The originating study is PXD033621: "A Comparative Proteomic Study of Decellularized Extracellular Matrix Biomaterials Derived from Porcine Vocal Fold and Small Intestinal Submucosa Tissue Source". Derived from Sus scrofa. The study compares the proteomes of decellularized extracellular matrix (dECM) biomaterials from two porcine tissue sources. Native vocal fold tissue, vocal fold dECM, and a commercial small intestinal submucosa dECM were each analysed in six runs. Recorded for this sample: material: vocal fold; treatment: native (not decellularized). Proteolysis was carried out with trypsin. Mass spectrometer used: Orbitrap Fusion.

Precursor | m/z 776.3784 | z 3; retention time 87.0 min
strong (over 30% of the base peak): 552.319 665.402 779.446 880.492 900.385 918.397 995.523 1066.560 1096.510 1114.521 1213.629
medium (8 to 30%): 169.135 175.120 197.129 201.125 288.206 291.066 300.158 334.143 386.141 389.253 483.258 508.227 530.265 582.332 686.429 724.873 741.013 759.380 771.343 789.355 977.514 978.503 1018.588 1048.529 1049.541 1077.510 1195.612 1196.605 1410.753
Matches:
1) EC[Carboxymethyl]LEKQEPVFADTNIYTLR	0.99
Modifications: carboxymethylation on C2 | Chemical formula: C102H159N25O35S | Calculated monoisotopic mass: 2326.1151 Da | Intensity explained: 85% | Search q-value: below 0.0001 | Precursor neutral mass: 2326.113 Da
Ions assigned: 175.120: y1, 288.206: y2, 389.253: y3, 552.319: y4, 665.402: y5, 779.446: y6, 880.492: y7, 995.523: y8, 1066.560: y9, 1213.629: y10, 291.066: b2, 789.355: b6, 918.397: b7, 508.227: b8++, 1114.521: b9, 977.514: y8-H2O, 978.503: y8-NH3, 1049.541: y9-NH3, 1195.612: y10-H2O, 1196.605: y10-NH3, 386.141: b3-H2O, 771.343: b6-H2O, 900.385: b7-H2O, 1096.510: b9-H2O, 169.135: internal-PV-CO, 197.129: internal-PV, 334.143: internal-FAD, 483.258: internal-KQEP, 530.265: internal-PVFAD